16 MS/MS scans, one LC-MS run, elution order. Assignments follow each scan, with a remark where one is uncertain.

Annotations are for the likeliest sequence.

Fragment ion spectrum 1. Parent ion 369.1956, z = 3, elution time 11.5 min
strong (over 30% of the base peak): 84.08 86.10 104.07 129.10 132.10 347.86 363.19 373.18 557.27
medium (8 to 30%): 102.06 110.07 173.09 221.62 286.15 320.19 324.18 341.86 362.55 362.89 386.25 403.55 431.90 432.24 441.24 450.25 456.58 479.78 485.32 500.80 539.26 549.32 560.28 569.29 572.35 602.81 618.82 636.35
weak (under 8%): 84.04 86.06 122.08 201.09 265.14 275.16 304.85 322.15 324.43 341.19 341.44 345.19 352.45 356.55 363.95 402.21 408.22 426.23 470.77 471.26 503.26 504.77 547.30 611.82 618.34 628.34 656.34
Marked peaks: 322.15 -> y2, 450.25 -> y3, 549.32 -> y4, 275.16 -> y4++, 636.35 -> y5, 286.15 -> b2, 373.18 -> b3, 557.27 -> b5, 656.34 -> b6, 470.77 -> b8++, 386.25 -> y3-CH4SO, 432.24 -> y3-H2O, 485.32 -> y4-CH4SO, 572.35 -> y5-CH4SO, 618.34 -> y5-H2O, 402.21 -> y7-NH3++, 539.26 -> b5-H2O, 345.19 -> a3, 628.34 -> a6, 347.86 -> precursor-CH4SO+++, 363.19 -> precursor-H2O+++, 84.04 -> imm(E-H2O), 84.08 -> imm(K-NH3), 102.06 -> imm(E)
First choice: RESPSVKRM[+15.9949] - probable, 90%

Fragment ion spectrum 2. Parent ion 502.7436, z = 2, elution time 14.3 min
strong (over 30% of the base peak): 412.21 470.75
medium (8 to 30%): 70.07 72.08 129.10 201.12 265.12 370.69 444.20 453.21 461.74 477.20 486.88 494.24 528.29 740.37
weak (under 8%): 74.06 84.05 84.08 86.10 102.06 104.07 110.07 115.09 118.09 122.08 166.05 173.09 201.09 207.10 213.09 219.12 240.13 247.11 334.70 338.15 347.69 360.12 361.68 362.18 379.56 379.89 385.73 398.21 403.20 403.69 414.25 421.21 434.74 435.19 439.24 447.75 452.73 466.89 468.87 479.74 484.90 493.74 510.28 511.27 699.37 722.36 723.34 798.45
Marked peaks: 118.09 -> y1, 265.12 -> y2, 477.20 -> y4, 414.25 -> b3, 528.29 -> b4, 740.37 -> b6, 370.69 -> b6++, 444.20 -> b7++, 201.12 -> y2-CH4SO, 247.11 -> y2-H2O, 510.28 -> b4-H2O, 511.27 -> b4-NH3, 722.36 -> b6-H2O, 723.34 -> b6-NH3, 361.68 -> b6-H2O++, 362.18 -> b6-NH3++, 470.75 -> precursor-CH4SO++, 493.74 -> precursor-H2O++, 494.24 -> precursor-NH3++, 360.12 -> int(PDM[+15.9949]), 70.07 -> imm(P), 72.08 -> imm(V), 84.05 -> imm(E-H2O), 84.08 -> imm(K-NH3), 102.06 -> imm(E)
First choice: REKNPDM[+15.9949]V - secure, 99%

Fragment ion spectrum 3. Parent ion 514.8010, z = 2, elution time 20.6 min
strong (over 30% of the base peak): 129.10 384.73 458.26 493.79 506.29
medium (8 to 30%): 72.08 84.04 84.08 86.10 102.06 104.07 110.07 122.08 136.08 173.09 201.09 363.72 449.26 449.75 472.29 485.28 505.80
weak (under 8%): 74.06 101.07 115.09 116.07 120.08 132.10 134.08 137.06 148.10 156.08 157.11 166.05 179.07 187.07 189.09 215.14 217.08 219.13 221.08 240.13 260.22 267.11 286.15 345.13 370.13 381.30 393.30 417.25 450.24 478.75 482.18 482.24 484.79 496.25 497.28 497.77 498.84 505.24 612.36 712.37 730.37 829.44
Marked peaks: 132.10 -> y1, 417.25 -> y3, 286.15 -> b2, 612.36 -> b5, 384.73 -> b6++, 449.26 -> b7++, 363.72 -> y6-NH3++, 505.80 -> precursor-H2O++, 506.29 -> precursor-NH3++, 72.08 -> imm(V), 84.04 -> imm(E-H2O), 86.10 -> imm(L/I), 102.06 -> imm(E)
First choice: REAVRREL - favoured, 80%

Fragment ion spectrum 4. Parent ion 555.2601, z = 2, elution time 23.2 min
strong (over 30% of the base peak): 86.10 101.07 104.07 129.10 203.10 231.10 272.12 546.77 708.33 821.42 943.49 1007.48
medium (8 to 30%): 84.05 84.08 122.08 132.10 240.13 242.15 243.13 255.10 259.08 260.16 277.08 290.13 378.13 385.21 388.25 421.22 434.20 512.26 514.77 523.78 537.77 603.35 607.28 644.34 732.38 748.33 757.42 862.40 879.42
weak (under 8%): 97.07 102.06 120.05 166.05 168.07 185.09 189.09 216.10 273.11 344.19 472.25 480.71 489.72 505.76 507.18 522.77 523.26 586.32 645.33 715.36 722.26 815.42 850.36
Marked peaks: 132.10 -> y1, 260.16 -> y2, 388.25 -> y3, 603.35 -> y5, 732.38 -> y6, 879.42 -> y7, 231.10 -> b2, 378.13 -> b3, 507.18 -> b4, 722.26 -> b6, 850.36 -> b7, 489.72 -> b8++, 242.15 -> y2-H2O, 243.13 -> y2-NH3, 586.32 -> y5-NH3, 715.36 -> y6-NH3, 815.42 -> y7-CH4SO, 862.40 -> y7-NH3, 480.71 -> b8-H2O++, 203.10 -> a2, 523.26 -> precursor-CH4SO++, 344.19 -> int(SQK), 472.25 -> int(SQKQ), 84.05 -> imm(E-H2O), 84.08 -> imm(K-NH3), 86.10 -> imm(L/I), 101.07 -> imm(Q), 102.06 -> imm(E)
First choice: TEM[+15.9949]ESQKQL - secure, 99%

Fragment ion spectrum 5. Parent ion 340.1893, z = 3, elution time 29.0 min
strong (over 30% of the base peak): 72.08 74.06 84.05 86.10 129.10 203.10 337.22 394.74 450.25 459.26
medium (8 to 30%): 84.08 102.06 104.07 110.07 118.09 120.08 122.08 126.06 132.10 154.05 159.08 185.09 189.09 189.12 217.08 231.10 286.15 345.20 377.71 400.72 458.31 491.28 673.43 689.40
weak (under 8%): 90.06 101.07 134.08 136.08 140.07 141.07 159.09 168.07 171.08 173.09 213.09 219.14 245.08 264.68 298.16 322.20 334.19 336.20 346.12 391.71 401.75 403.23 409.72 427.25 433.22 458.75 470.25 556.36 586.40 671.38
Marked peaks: 118.09 -> y1, 189.12 -> y2, 458.31 -> y4, 586.40 -> y5, 673.43 -> y6, 337.22 -> y6++, 394.74 -> y7++, 459.26 -> y8++, 231.10 -> b2, 346.12 -> b3, 450.25 -> y8-H2O++, 213.09 -> b2-H2O, 74.06 -> a1, 203.10 -> a2, 334.19 -> precursor-H2O+++, 217.08 -> int(ED-CO), 245.08 -> int(ED), 72.08 -> imm(V), 84.05 -> imm(E-H2O), 84.08 -> imm(K-NH3), 86.10 -> imm(L/I), 102.06 -> imm(E)
First choice: TEDSKRIAV - secure, 99%

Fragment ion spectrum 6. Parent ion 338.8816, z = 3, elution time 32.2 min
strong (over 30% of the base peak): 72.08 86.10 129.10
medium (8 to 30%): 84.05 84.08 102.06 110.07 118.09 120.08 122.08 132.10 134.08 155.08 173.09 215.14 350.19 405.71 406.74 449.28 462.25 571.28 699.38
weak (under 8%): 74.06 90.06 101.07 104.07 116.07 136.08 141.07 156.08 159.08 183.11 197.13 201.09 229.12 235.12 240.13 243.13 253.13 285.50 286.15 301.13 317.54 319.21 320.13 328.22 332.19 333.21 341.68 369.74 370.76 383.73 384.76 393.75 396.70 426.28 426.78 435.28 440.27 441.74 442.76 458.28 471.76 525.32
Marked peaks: 118.09 -> y1, 328.22 -> b5++, 449.28 -> b7++, 240.13 -> b2-H2O, 525.32 -> b4-NH3, 319.21 -> b5-H2O++, 383.73 -> b6-H2O++, 440.27 -> b7-H2O++, 333.21 -> precursor-NH3+++, 72.08 -> imm(V), 84.05 -> imm(E-H2O), 84.08 -> imm(K-NH3), 86.10 -> imm(L/I), 102.06 -> imm(E)
First choice: KERKLELV - uncertain, 55%; alternatively KLRKEIEV - outside chance, 15%
The fragments do not clearly separate these candidates.

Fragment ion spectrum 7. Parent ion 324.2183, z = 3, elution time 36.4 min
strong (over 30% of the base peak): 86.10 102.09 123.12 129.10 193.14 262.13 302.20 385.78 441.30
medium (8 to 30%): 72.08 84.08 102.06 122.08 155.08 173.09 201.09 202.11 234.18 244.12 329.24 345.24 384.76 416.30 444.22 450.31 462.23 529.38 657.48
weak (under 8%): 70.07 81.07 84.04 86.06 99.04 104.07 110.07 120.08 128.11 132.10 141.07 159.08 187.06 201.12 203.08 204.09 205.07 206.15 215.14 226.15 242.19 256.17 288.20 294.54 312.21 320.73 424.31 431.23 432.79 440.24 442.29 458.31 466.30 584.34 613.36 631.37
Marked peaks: 132.10 -> y1, 288.20 -> y2, 416.30 -> y3, 529.38 -> y4, 657.48 -> y5, 329.24 -> y5++, 385.78 -> y6++, 450.31 -> y7++, 201.09 -> b2, 320.73 -> y5-NH3++, 441.30 -> y7-H2O++, 173.09 -> a2, 84.04 -> imm(E-H2O), 84.08 -> imm(K-NH3), 86.10 -> imm(L/I), 102.06 -> imm(E)
First choice: AELKIKRL - secure, 98%

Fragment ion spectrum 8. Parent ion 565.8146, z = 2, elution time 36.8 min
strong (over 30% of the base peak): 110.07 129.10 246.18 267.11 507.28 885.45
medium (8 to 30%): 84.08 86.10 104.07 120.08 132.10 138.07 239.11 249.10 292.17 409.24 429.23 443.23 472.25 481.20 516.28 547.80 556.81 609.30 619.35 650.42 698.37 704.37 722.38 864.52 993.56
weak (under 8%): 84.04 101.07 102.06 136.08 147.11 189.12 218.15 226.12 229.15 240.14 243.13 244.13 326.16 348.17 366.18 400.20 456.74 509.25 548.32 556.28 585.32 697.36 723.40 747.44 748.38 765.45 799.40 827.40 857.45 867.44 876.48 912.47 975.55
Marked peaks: 246.18 -> y2, 409.24 -> y3, 650.42 -> y5, 765.45 -> y6, 864.52 -> y7, 993.56 -> y8, 267.11 -> b2, 366.18 -> b3, 481.20 -> b4, 609.30 -> b5, 722.38 -> b6, 885.45 -> b7, 443.23 -> b7++, 507.28 -> b8++, 229.15 -> y2-NH3, 747.44 -> y6-H2O, 975.55 -> y8-H2O, 249.10 -> b2-H2O, 348.17 -> b3-H2O, 704.37 -> b6-H2O, 867.44 -> b7-H2O, 239.11 -> a2, 857.45 -> a7, 556.81 -> precursor-H2O++, 244.13 -> int(DK), 292.17 -> int(YK), 84.04 -> imm(E-H2O), 84.08 -> imm(K-NH3), 86.10 -> imm(L/I), 102.06 -> imm(E), 110.07 -> imm(H), 136.08 -> imm(Y)
First choice: HEVDKLYKV - secure, 99%

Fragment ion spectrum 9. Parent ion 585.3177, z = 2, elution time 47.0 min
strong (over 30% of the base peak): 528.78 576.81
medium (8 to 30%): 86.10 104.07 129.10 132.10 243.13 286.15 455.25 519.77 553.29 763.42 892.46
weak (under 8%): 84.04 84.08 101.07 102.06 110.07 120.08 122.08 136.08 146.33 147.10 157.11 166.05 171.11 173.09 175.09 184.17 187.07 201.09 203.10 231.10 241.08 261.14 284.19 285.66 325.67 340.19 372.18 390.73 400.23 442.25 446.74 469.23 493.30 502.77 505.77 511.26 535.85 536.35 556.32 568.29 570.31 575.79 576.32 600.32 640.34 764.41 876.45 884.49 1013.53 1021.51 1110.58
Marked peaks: 132.10 -> y1, 261.14 -> y2, 600.32 -> y5, 884.49 -> y7, 1013.53 -> y8, 286.15 -> b2, 442.25 -> b3, 570.31 -> b4, 285.66 -> b4++, 390.73 -> b6++, 455.25 -> b7++, 519.77 -> b8++, 243.13 -> y2-H2O, 372.18 -> y3-H2O, 553.29 -> b4-NH3, 325.67 -> b5-NH3++, 763.42 -> b6-NH3, 892.46 -> b7-NH3, 446.74 -> b7-NH3++, 1021.51 -> b8-NH3, 511.26 -> b8-NH3++, 576.81 -> precursor-NH3++, 340.19 -> int(PLE), 469.23 -> int(PLEE), 84.04 -> imm(E-H2O), 86.10 -> imm(L/I), 101.07 -> imm(Q), 102.06 -> imm(E)
First choice: RERQPLEEL - secure, 99%

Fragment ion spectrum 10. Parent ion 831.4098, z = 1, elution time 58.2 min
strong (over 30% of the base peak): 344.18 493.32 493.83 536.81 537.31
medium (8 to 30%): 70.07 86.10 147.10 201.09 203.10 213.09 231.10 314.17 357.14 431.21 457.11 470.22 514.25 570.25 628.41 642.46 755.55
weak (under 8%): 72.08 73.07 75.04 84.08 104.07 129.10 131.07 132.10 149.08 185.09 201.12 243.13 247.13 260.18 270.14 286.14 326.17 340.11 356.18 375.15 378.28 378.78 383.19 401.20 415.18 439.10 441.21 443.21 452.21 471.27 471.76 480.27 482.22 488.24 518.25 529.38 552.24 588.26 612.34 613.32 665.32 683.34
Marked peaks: 132.10 -> y1, 247.13 -> y2, 344.18 -> y3, 431.21 -> y4, 518.25 -> y5, 201.09 -> b2, 314.17 -> b3, 401.20 -> b4, 488.24 -> b5, 326.17 -> y3-H2O, 613.32 -> y6-H2O, 383.19 -> b4-H2O, 470.22 -> b5-H2O, 70.07 -> imm(P), 86.10 -> imm(L/I)
First choice: AELSSPDL - secure, 99%

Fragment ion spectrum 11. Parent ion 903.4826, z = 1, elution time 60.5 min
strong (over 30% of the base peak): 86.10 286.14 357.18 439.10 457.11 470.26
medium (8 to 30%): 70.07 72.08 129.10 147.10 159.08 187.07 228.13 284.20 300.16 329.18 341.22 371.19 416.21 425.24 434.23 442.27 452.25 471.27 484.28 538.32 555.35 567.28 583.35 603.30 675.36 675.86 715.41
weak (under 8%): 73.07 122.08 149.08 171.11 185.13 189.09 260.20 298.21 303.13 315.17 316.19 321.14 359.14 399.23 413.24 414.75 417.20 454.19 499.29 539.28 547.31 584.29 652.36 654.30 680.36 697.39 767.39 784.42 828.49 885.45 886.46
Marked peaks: 321.14 -> y3, 434.23 -> y4, 547.31 -> y5, 187.07 -> b2, 286.14 -> b3, 357.18 -> b4, 470.26 -> b5, 583.35 -> b6, 697.39 -> b7, 784.42 -> b8, 189.09 -> y2-H2O, 303.13 -> y3-H2O, 416.21 -> y4-H2O, 417.20 -> y4-NH3, 452.25 -> b5-H2O, 680.36 -> b7-NH3, 767.39 -> b8-NH3, 159.08 -> a2, 329.18 -> a4, 442.27 -> a5, 555.35 -> a6, 886.46 -> precursor-NH3, 171.11 -> int(VA), 185.13 -> int(AI), 228.13 -> int(LN), 284.20 -> int(VAI), 298.21 -> int(AIL), 300.16 -> int(EVA), 315.17 -> int(LNS), 341.22 -> int(ILN), 413.24 -> int(EVAI), 72.08 -> imm(V), 86.10 -> imm(L/I)
First choice: GEVAILNST - secure, 99%

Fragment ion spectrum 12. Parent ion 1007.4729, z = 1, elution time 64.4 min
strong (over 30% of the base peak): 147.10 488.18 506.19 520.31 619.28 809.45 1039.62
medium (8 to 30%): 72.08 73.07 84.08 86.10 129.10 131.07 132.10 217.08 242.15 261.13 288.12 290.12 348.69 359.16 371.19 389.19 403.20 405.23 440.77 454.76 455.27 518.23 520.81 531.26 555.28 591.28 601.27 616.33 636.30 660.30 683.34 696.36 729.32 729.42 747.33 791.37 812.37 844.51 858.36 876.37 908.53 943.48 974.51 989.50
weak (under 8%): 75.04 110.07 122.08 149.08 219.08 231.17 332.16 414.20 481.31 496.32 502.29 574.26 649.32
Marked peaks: 132.10 -> y1, 502.29 -> y4, 649.32 -> y5, 217.08 -> b2, 288.12 -> b3, 359.16 -> b4, 506.19 -> b5, 619.28 -> b6, 747.33 -> b7, 876.37 -> b8, 371.19 -> y3-H2O, 488.18 -> b5-H2O, 555.28 -> b6-CH4SO, 601.27 -> b6-H2O, 683.34 -> b7-CH4SO, 729.32 -> b7-H2O, 591.28 -> a6, 943.48 -> precursor-CH4SO, 290.12 -> int(AAM[+15.9949]), 332.16 -> int(AM[+15.9949]L), 389.19 -> int(M[+15.9949]LQ), 403.20 -> int(AAM[+15.9949]L), 518.23 -> int(M[+15.9949]LQE), 86.10 -> imm(L/I)
First choice: SEAAM[+15.9949]LQEL - secure, 99%

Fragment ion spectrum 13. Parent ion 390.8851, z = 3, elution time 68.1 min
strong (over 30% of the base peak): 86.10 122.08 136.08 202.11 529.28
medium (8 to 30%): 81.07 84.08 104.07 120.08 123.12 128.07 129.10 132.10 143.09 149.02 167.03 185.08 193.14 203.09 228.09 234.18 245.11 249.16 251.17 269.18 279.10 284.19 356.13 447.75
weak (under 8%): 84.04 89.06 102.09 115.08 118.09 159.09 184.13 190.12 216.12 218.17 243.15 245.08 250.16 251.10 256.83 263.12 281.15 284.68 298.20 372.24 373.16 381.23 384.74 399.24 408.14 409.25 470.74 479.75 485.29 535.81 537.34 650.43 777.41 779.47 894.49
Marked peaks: 118.09 -> y1, 281.15 -> y2, 409.25 -> y3, 537.34 -> y4, 269.18 -> y4++, 650.43 -> y5, 779.47 -> y6, 894.49 -> y7, 447.75 -> y7++, 529.28 -> y8++, 381.23 -> y6-H2O++, 249.16 -> a2, 408.14 -> int(YDE), 84.04 -> imm(E-H2O), 84.08 -> imm(K-NH3), 86.10 -> imm(L/I), 136.08 -> imm(Y)
First choice: LYDEIKKYV - secure, 99%

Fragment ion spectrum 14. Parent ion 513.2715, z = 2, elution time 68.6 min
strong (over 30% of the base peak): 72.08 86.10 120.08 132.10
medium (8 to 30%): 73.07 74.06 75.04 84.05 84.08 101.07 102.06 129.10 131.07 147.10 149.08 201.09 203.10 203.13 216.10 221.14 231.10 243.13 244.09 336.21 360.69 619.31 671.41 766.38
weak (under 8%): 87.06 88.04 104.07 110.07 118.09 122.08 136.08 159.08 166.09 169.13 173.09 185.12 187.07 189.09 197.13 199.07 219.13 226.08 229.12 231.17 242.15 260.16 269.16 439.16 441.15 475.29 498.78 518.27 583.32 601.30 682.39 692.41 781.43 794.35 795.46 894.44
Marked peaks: 132.10 -> y1, 260.16 -> y2, 518.27 -> b4, 619.31 -> b5, 766.38 -> b6, 894.44 -> b7, 242.15 -> y2-H2O, 243.13 -> y2-NH3, 601.30 -> b5-H2O, 74.06 -> imm(T), 84.05 -> imm(E-H2O), 84.08 -> imm(K-NH3), 86.10 -> imm(L/I), 101.07 -> imm(Q), 102.06 -> imm(E), 120.08 -> imm(F)
First choice: KEIM[+15.9949]TFQL - secure, 99%

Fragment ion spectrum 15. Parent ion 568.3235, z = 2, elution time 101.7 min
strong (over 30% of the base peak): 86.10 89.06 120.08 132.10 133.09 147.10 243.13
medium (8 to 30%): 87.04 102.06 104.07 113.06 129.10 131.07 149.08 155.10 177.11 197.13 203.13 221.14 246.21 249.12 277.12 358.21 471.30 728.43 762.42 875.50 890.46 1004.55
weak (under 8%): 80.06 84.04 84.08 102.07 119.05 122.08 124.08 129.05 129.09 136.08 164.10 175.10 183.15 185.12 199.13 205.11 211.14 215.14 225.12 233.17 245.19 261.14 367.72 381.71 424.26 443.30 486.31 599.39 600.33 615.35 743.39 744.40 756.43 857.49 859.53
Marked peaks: 132.10 -> y1, 261.14 -> y2, 859.53 -> y7, 277.12 -> b2, 615.35 -> b5, 762.42 -> b6, 381.71 -> b6++, 875.50 -> b7, 1004.55 -> b8, 243.13 -> y2-H2O, 857.49 -> b7-H2O, 249.12 -> a2, 358.21 -> int(PLF), 471.30 -> int(PLFL), 486.31 -> int(KPLF), 84.04 -> imm(E-H2O), 84.08 -> imm(K-NH3), 86.10 -> imm(L/I), 102.06 -> imm(E), 120.08 -> imm(F)
First choice: FEKPLFLEL - secure, 99%

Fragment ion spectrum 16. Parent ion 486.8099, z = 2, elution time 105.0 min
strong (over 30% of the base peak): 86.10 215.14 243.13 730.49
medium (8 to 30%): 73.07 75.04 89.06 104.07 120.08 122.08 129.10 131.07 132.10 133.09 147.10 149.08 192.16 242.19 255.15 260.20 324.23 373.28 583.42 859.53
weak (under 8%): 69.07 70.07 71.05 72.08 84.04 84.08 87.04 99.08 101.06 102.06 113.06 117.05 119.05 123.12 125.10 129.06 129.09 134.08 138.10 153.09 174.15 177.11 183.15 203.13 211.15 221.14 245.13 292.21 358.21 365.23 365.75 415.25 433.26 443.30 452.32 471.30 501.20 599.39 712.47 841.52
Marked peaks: 132.10 -> y1, 260.20 -> y2, 373.28 -> y3, 583.42 -> y5, 292.21 -> y5++, 730.49 -> y6, 365.75 -> y6++, 859.53 -> y7, 243.13 -> b2, 841.52 -> b7, 242.19 -> y2-H2O, 215.14 -> a2, 183.15 -> int(PI-CO), 211.15 -> int(PI), 245.13 -> int(FP), 324.23 -> int(PIL), 358.21 -> int(FPI), 452.32 -> int(PILK), 471.30 -> int(FPIL), 70.07 -> imm(P), 84.04 -> imm(E-H2O), 84.08 -> imm(K-NH3), 86.10 -> imm(L/I), 102.06 -> imm(E), 120.08 -> imm(F)
First choice: IEFPILKL - secure, 99%

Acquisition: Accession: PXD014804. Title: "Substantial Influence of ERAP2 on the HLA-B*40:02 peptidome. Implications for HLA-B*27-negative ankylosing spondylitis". The biological source of the sample is Homo sapiens. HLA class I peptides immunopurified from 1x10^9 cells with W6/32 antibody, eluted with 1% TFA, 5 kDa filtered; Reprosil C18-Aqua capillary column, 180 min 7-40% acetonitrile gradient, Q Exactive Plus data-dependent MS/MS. The sample: strain: HMy2.C1R transfected with HLA-B*40:02; material: B lymphoblastoid cells; extract: HLA class I-bound peptides (W6/32 immunoaffinity, acid elution). Data were acquired on peptides that had not been treated with a protease. Fragmentation | HCD.